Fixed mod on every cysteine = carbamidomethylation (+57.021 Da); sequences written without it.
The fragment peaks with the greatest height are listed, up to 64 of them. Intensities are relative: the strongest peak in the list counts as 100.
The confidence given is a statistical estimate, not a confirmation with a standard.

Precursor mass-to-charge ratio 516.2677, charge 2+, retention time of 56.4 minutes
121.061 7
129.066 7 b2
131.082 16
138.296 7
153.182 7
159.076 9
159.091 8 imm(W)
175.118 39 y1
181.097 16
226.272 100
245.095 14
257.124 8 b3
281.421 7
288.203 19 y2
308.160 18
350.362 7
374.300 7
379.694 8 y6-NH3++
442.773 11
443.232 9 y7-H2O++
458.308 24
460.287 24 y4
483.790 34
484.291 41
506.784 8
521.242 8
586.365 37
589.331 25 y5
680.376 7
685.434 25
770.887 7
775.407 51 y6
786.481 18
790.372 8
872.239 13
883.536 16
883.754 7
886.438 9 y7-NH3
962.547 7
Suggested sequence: AGQWETALR
Conf.: 99%
Close rivals: none
PTMs: none
Cleavages seen: 6 of 8
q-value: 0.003
Protein's organism: Chlamydomonas reinhardtii

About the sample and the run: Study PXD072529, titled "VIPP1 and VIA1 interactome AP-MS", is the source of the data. The study covers Synechocystis sp. PCC 6803 and Chlamydomonas reinhardtii. enzyme=trypsin. Fragmentation mode: HCD.